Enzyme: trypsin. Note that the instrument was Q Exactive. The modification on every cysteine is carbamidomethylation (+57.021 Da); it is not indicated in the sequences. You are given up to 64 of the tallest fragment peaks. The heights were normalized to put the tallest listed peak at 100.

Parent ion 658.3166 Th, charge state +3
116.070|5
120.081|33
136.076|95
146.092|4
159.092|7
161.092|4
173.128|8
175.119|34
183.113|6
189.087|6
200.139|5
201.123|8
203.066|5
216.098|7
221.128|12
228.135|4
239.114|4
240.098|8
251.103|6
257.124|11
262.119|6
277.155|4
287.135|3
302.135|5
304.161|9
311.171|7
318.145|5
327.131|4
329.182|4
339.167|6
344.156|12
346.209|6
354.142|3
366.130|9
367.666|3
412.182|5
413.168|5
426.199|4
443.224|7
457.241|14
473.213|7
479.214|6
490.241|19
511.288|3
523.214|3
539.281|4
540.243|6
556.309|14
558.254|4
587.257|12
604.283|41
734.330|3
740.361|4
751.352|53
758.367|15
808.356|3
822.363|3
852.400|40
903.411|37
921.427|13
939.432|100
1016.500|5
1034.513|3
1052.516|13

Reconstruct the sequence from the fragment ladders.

Precursor at m/z 658.3166 and 3+, hence neutral mass 1971.928 Da.

y series, read from the C-terminus, beginning at water plus a proton (19.018):
y1 175.119: +156.101 = R
y2 304.161: +129.042 = E
y3 490.241: +186.080 = W
y4 604.283: +114.042 = N
y5 751.352: +147.069 = F
y6 852.400: +101.048 = T
y7 939.432: +87.032 = S
y8 1052.516: +113.084 = L/I
What remains between the final y ion and the whole peptide (MH+)? 920.42 = residues left unassigned

b ions in order from the N-terminus, measured from a proton (1.007):
b2 201.123: +200.116 = a gap that may be L/I + S, or T + V (this step gives no order)
b3 329.182: +128.059 = Q
b4 457.241: +128.059 = Q
b5 556.309: +99.068 = V
b7 758.367: +202.058 = a gap that may be A + M, or D + S (this step gives no order)
b8 921.427: +163.060 = Y
b9 1034.513: +113.086 = L/I

Putting the steps together: <200.116>QQV<202.058>YLSTFNWER. This is not a full sequence. I and L are not distinguished.

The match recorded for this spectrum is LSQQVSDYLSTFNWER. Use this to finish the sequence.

LS accounts for the 200.116 gap (calc. 200.116).
SD accounts for the 202.058 gap (calc. 202.059).
The whole peptide comes to 1971.933 Da, against 1971.928 measured.

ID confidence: 99%
Ions assigned: y7 939.432; immonium Y 136.076; y5 751.352; y4 604.283; y6 852.400; y1 175.119; immonium F 120.081; y3 490.241; b7 758.367; b5 556.309; b4 457.241; y8 1052.516; b8 921.427; y4-NH3 587.257; SQQ internal 344.156; QQ internal 257.124; SDY internal 366.130; y2 304.161; b2 201.123; a2 173.128; y3-NH3 473.213; b3-H2O 311.171; SQ internal 216.098; SQQV internal 443.224; immonium W 159.092; ST internal 189.087; FN internal 262.119; b2-H2O 183.113; SDYL internal 479.214; QV-CO internal 200.139; SD internal 203.066; VSD internal 302.135; b9-H2O 1016.500; QV internal 228.135; b7-H2O 740.361; ST-CO internal 161.092; b5-NH3 539.281; b3 329.182; YL internal 277.155; y2-NH3 287.135; y5-NH3^2+ 367.666; y5-NH3 734.330; b9 1034.513